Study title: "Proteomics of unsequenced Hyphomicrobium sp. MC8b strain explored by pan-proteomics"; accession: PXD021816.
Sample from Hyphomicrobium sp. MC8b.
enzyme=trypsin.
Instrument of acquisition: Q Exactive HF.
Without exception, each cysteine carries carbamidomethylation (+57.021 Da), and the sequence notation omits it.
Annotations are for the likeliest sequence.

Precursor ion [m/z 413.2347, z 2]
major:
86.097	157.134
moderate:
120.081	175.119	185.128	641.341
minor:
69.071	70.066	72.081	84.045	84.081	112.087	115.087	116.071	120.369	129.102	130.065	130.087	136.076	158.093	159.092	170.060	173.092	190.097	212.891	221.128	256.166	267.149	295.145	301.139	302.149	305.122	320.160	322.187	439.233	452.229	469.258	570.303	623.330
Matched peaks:
86.097 immonium L/I
112.087 immonium R-17
120.081 immonium F
157.134 a(2)
158.093 y(1)-17
173.092 int AT
175.119 y(1)
185.128 b(2)
256.166 b(3)
267.149 int FF-28
295.145 int FF
302.149 int ATF-18
320.160 int ATF
322.187 y(2)
452.229 y(3)-17
469.258 y(3)
570.303 y(4)
623.330 y(5)-18
641.341 y(5)
Best match: AIATFFR [0.99]
Formula: C40H60N10O9; Calculated monoisotopic mass: 824.4545 Da; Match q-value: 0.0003; Protein match: Peptidase M48 Ste24p (HYPDE_27688, N0B4R4); Protein positions: 301-307; Neutral mass: 824.455 Da